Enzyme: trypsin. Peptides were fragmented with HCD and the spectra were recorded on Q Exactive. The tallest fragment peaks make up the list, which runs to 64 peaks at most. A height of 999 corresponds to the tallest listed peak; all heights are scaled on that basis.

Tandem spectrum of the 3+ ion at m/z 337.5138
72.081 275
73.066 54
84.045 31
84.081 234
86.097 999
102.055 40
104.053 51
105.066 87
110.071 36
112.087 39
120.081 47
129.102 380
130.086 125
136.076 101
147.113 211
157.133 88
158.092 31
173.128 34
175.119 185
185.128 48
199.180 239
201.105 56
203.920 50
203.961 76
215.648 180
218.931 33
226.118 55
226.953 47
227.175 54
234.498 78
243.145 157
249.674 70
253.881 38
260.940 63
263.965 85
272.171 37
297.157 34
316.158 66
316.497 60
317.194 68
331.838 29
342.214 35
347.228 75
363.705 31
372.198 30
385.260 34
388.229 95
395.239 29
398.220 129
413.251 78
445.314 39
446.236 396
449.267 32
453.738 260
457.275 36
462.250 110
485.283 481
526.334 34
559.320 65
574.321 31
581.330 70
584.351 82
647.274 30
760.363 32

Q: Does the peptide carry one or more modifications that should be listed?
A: No reportable modification.

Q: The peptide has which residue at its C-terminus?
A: K, that is, lysine.

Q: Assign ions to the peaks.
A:
- 84.045: imm. E-H2O
- 84.081: imm. K-NH3
- 86.097: imm. L/I
- 102.055: imm. E
- 112.087: imm. R-NH3
- 129.102: y1-H2O
- 130.086: y1-NH3
- 136.076: imm. Y
- 147.113: y1
- 331.838: p-NH3+++
- 347.228: y3
- 372.198: b3
- 398.220: y6++
- 453.738: y7-NH3++
- 462.250: y7++
- 647.274: b5-NH3

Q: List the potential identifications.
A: {"SQRYESLK": 0.99}

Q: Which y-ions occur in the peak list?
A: y1, y3, y6 and y7.

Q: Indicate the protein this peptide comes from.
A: Large ribosomal subunit protein eL29 (RPL29, P47914), residues 26 to 33.

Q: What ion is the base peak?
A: The ion observed at m/z 86.097 is imm. L/I. It represents the immonium ion of leucine or isoleucine.